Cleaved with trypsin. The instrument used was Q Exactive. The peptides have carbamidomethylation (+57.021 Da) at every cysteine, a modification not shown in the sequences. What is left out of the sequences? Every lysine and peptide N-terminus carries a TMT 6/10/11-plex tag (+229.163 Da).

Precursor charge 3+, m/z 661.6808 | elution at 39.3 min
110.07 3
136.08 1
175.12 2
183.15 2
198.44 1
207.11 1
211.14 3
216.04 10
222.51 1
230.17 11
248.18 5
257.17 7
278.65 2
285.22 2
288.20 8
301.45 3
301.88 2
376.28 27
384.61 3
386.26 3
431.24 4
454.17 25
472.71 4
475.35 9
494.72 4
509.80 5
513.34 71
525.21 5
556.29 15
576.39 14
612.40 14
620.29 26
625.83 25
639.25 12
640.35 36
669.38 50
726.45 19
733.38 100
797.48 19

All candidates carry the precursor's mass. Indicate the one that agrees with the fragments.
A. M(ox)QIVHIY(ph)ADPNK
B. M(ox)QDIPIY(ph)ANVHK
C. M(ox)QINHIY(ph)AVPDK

Answer: B
Count the b and y ions that match: 1 for A, 9 for B and 1 for C.

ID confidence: firm
Assigned peaks: 733.38 is b4+; 513.34 is y2+; 669.38 is b4-CH4SO+; 640.35 is prec-CH4SO+++; 376.28 is y1+; 620.29 is b3+; 454.17 is int. PIY(ph); 625.83 is y8++; 726.45 is y4+; 797.48 is y5+; 556.29 is b3-CH4SO+; 612.40 is y3+; 639.25 is int. PIY(ph)AN; 216.04 is Imm-Y(ph); 257.17 is y2++; 525.21 is int. PIY(ph)A; 211.14 is int. IP; 110.07 is Imm-H; 183.15 is int. IP-CO; 136.08 is Imm-Y